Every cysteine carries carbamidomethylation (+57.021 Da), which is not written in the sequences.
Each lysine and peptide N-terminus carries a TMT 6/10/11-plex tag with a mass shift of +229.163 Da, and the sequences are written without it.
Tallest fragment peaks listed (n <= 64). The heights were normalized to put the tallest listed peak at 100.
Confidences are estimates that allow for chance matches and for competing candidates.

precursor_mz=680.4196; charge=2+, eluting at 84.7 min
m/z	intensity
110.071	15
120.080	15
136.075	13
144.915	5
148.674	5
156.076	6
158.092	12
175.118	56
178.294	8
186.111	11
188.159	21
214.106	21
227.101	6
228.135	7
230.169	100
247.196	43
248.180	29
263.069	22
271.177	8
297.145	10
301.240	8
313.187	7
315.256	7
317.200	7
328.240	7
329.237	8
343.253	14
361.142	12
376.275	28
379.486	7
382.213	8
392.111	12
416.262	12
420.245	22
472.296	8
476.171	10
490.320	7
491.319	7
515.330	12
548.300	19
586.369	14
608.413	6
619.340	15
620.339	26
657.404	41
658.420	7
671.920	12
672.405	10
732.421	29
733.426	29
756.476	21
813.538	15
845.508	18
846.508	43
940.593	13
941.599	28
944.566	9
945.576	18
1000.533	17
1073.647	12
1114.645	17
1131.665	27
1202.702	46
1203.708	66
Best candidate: W(kyn)QALLVQIR 90%
Modifications: oxidation to kynurenine on W1
Molecular formula: C60[13C]4H107N16[15N]O15
Monoisotopic mass: 1358.8237 Da
Precursor mass error: +0.7 ppm
Bonds covered: 7 of 8
Measured neutral mass: 1358.825 Da
Peaks accounted for: y1-NH3+ = 158.092 | y1+ = 175.118 | intact tag = 230.169 | y2-NH3+ = 271.177 | y3+ = 416.262 | b1+ = 420.245 | y4+ = 515.330 | b2+ = 548.300 | b3+ = 619.340 | b4+ = 732.421 | b5+ = 845.508 | y8+ = 940.593 | b6+ = 944.566

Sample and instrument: Organisms in this study: Homo sapiens and Mus musculus. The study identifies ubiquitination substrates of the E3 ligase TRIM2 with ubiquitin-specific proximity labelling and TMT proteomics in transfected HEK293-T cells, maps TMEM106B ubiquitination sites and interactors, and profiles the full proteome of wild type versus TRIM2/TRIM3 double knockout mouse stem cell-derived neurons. The protein sample was treated with trypsin for digestion. Fragment ions were generated by HCD.